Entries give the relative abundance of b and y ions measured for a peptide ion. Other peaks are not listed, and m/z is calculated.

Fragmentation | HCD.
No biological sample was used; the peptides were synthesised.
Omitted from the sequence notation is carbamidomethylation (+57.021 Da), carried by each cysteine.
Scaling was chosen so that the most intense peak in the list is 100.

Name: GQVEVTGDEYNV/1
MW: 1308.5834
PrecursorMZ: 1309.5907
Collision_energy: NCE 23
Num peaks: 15
285.156 3 b3
395.193 2 y3
414.198 8 b4
513.267 19 b5
614.314 32 b6
671.336 9 b7
696.284 16 y6
786.363 30 b8
797.331 87 y7
896.400 35 y8
915.405 69 b9
1025.442 28 y9
1078.469 100 b10
1124.511 16 y10
1192.512 59 b11

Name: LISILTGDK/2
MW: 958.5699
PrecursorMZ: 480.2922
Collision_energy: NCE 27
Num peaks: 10
147.113 6 y1
227.175 23 b2
314.207 4 b3
319.161 3 y3
420.209 8 y4
423.750 2 y8(2+)
533.293 11 y5
646.377 6 y6
733.409 100 y7
846.493 9 y8

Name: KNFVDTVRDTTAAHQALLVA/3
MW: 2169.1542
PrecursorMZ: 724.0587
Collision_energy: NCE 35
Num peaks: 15
189.123 25 y2
390.214 4 b3
489.282 3 b4
538.280 3 b9(2+)
604.309 12 b5
639.328 5 b11(2+)
674.846 15 b12(2+)
710.365 58 b13(2+)
778.894 89 b14(2+)
842.924 17 b15(2+)
878.442 34 b16(2+)
934.984 19 b17(2+)
991.526 5 b18(2+)
1021.537 100 y19(2+)
1419.723 5 b13

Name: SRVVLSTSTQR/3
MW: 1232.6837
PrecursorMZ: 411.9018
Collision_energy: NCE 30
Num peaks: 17
175.119 17 y1
202.616 1 y3(2+)
221.642 2 b4(2+)
244.140 9 b2
296.656 1 y5(2+)
303.178 13 y2
321.700 2 b6(2+)
343.209 24 b3
404.225 31 y3
442.277 100 b4
491.257 57 y4
555.361 42 b5
592.305 25 y5
642.393 12 b6
679.337 27 y6
743.441 2 b7
792.421 3 y7

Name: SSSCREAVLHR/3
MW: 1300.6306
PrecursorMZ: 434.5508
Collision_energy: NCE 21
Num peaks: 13
175.071 18 b2
175.119 3 y1
213.135 3 y3(2+)
312.178 8 y2
389.661 5 b7(2+)
425.262 20 y3
439.195 4 b8(2+)
520.775 14 y8(2+)
524.330 6 y4
564.291 100 y9(2+)
607.807 33 y10(2+)
778.315 8 b7
877.383 3 b8

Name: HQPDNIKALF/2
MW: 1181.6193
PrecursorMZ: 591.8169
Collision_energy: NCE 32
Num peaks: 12
166.086 34 y1
266.125 100 b2
279.170 9 y2
417.217 4 b7(2+)
452.735 32 b8(2+)
478.204 4 b4
478.302 14 y4
509.277 14 b9(2+)
705.331 36 b6
833.426 10 b7
904.464 4 b8
917.509 30 y8

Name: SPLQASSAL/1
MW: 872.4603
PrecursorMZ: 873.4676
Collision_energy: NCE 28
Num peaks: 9
185.092 18 b2
298.176 23 b3
426.235 94 b4
497.272 100 b5
576.299 21 y6
584.304 39 b6
671.336 21 b7
742.373 51 b8
786.436 9 y8

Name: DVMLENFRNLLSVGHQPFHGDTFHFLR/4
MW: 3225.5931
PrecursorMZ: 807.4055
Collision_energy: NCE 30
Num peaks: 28
175.119 45 y1
215.103 100 b2
288.203 7 y2
346.143 40 b3
435.271 8 y3
459.227 5 b4
560.266 9 b9(2+)
565.281 32 y9(2+)
572.330 8 y4
687.341 53 y11(2+)
719.399 8 y5
751.370 7 y12(2+)
819.900 5 y13(2+)
820.446 73 y6
848.411 20 y14(2+)
880.451 25 y22(3+)
897.945 6 y15(2+)
923.465 30 y23(3+)
927.470 7 b16(2+)
935.473 7 y7
941.461 30 y16(2+)
961.160 22 y24(3+)
992.495 58 y8
1004.840 26 y25(3+)
1129.554 25 y9
1146.571 46 b20(2+)
1373.675 96 y11
1501.734 6 y12

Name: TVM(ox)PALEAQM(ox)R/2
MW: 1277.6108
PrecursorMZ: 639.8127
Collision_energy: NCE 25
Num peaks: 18
175.119 2 y1
201.123 12 b2
322.154 1 y2
348.159 31 b3
445.212 1 b4
450.213 2 y3
466.237 10 y8(2+)
516.249 3 b5
521.250 8 y4
539.755 92 y9(2+)
589.289 1 y10(2+)
629.333 3 b6
650.293 13 y5
758.375 1 b7
763.377 9 y6
834.414 5 y7
931.467 100 y8
1078.502 11 y9

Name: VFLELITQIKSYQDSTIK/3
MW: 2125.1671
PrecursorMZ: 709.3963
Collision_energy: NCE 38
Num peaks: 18
147.113 73 y1
247.144 100 b2
260.197 54 y2
360.228 18 b3
361.245 6 y3
448.277 31 y4
535.280 6 y9(2+)
563.304 15 y5
691.362 5 y6
706.375 28 y12(2+)
762.917 7 y13(2+)
819.459 16 y14(2+)
854.425 16 y7
941.457 52 y8
1069.552 53 y9
1182.636 21 y10
1310.695 6 y11
1411.743 19 y12

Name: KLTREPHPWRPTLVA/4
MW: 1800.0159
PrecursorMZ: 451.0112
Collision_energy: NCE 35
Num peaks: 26
189.123 25 y2
242.186 2 b2
314.692 3 b5(2+)
363.219 8 b6(2+)
421.748 2 y7(2+)
431.748 100 b7(2+)
434.579 4 b10(3+)
470.274 6 y8(2+)
480.275 13 b8(2+)
486.937 2 y12(3+)
499.335 4 b4
500.613 63 b12(3+)
538.307 49 b13(3+)
571.330 7 b14(3+)
573.314 2 b9(2+)
587.330 2 y10(2+)
628.378 53 b5
651.365 5 b10(2+)
656.409 2 y6
725.430 9 b6
729.902 9 y12(2+)
750.415 23 b12(2+)
806.957 25 b13(2+)
842.488 2 y7
862.489 30 b7
939.541 4 y8